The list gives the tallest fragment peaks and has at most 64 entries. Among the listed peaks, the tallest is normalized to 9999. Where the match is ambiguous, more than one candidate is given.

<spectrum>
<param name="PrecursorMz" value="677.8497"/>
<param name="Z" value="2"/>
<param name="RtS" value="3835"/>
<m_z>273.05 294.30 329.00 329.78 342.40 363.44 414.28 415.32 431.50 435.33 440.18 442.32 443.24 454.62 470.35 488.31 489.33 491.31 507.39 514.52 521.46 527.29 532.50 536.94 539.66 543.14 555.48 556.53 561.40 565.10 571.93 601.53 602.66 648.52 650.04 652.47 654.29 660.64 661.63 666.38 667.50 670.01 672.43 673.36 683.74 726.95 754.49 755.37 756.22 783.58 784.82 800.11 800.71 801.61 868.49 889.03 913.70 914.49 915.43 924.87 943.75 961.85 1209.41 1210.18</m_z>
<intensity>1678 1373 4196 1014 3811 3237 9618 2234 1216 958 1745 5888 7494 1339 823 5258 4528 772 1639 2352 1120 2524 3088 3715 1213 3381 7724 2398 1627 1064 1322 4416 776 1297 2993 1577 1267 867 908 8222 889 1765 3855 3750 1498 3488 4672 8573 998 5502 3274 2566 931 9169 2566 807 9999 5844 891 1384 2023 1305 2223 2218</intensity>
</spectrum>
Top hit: C[Pyro-carbamidomethyl]AGGIIQAIGHFK - 70%; other - 30%
Measured neutral mass: 1353.685 Da
Marked peaks:
294.30	y2
431.50	y3
488.31	y4
601.53	y5
672.43	y6
800.71	y7
913.70	y8
329.00	b4
442.32	b5
555.48	b6
754.49	b8
470.35	y4-H2O
556.53	b6 iso1
602.66	y5 iso1

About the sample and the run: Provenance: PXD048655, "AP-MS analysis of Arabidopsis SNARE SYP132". This one is from Arabidopsis thaliana. Experimental condition: material: plasma membrane fraction, GFP-trap co-immunoprecipitate. Cleavage enzyme: trypsin. Which instrument and fragmentation? LTQ Orbitrap Elite and CID. Fragment tolerance: 0.5 m/z.